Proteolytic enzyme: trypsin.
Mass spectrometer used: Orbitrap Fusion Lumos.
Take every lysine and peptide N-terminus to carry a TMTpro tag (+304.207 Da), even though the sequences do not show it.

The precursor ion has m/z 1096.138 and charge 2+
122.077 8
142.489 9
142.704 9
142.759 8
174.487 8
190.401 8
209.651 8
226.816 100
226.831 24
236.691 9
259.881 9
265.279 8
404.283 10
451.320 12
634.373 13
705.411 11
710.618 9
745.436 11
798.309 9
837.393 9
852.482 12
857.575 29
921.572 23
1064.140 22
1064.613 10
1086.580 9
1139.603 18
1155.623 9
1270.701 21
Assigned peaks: b(1) = 404.283 | y(1) = 451.320 | b(3) = 634.373 | b(4) = 705.411 | b(5) = 852.482 | y(5)-CH4SO = 857.575 | y(5) = 921.572 | parent-CH4SO++ = 1064.140 | b(7) = 1086.580 | b(8)-H2O = 1139.603 | b(9) = 1270.701
Candidate sequences:
  VTEAFFSALPLM(+15.99)LK [confident]
PTMs: oxidation on M12
Molecular formula: C91[13C]14H169N17[15N]4O26S
Calculated mass: 2190.2619 Da
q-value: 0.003
Order not shown by the fragments: T2-E3, F6-S7, A8-L9, P10-L13